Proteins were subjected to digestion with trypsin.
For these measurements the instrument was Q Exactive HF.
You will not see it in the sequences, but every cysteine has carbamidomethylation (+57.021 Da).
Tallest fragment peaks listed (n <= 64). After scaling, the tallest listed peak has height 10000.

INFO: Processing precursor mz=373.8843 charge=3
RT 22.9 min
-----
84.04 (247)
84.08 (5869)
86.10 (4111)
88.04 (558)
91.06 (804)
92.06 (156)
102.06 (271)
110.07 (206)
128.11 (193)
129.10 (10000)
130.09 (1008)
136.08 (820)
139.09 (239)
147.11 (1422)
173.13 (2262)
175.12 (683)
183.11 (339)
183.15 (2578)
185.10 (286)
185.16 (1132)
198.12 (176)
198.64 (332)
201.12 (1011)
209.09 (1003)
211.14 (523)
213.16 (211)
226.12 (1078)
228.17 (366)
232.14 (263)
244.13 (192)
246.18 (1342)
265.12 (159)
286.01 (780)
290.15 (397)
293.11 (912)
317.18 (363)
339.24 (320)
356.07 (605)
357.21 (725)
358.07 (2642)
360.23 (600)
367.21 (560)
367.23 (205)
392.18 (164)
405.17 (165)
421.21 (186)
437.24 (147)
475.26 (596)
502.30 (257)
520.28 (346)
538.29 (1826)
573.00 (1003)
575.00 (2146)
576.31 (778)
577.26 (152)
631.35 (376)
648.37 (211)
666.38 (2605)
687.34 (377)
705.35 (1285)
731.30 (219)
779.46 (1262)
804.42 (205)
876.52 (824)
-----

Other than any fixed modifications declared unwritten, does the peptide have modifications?
No, nothing to report.

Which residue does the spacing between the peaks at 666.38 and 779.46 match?
Observed difference: 113.08. Matching residue: leucine or isoleucine (L/I). Residue mass: 113.08.

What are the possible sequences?
DKPIKYEVK
Assignment confidence: 99%

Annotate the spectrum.
  84.04 imm(E-18)
  84.08 imm(K-17)
  86.10 imm(L/I)
  88.04 a1
  102.06 imm(E)
  129.10 y1-18
  130.09 y1-17
  136.08 imm(Y)
  147.11 y1
  226.12 b2-18
  228.17 y2-18
  244.13 b2
  246.18 y2
  339.24 int(KPI)
  357.21 y3-18
  392.18 int(YEV)
  421.21 int(KYE)
  437.24 b4-17
  502.30 int(PIKY)
  520.28 y4-18
  538.29 y4
  631.35 int(PIKYE)
  648.37 y5-18
  666.38 y5
  779.46 y6
  876.52 y7

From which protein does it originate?
Hsp90 co-chaperone (Tebp), putative (A0A3Q0KHL3), residues 52 to 60.